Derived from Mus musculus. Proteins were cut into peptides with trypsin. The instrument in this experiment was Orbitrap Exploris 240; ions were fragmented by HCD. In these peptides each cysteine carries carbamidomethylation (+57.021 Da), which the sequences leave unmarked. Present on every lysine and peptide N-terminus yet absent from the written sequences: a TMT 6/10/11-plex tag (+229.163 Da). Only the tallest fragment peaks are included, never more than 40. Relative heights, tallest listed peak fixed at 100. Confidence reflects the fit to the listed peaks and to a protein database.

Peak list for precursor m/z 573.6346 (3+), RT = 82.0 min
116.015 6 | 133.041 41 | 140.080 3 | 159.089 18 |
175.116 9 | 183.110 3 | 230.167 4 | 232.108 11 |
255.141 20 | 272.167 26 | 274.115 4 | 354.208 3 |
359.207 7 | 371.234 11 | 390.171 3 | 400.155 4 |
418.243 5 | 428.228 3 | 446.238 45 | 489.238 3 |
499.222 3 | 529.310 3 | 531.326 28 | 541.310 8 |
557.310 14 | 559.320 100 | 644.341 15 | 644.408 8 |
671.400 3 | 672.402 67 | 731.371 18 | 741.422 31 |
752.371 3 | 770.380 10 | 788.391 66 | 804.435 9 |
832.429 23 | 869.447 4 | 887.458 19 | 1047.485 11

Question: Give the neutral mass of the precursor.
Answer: 1717.882 Da, the result of (m/z minus 1.00728) times 3.

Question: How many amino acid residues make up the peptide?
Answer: Number of residues: 13.

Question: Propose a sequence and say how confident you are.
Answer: ESIICVGSSWVPR, probability 99%

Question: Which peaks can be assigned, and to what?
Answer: 175.116 (y1) | 272.167 (y2) | 371.234 (y3) | 557.310 (y4) | 644.341 (y5) | 731.371 (y6) | 788.391 (y7) | 887.458 (y8) | 1047.485 (y9) | 359.207 (b1) | 446.238 (b2) | 559.320 (b3) | 672.402 (b4) | 832.429 (b5) | 255.141 (y2-NH3) | 354.208 (y3-NH3) | 770.380 (y7-H2O) | 869.447 (y8-H2O) | 428.228 (b2-H2O) | 541.310 (b3-H2O) | 418.243 (a2) | 531.326 (a3) | 644.408 (a4) | 804.435 (a5) | 274.115 (internal-SW) | 133.041 (imm. C(cam)) | 159.089 (imm. W) | 230.167 (cleaved tag)

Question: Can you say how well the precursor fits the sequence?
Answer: The theoretical value, m/z 573.6414, yields a relative error of -11.9 ppm.

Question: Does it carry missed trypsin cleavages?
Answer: Zero.

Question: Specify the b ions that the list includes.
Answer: b1, b2, b3, b4 and b5.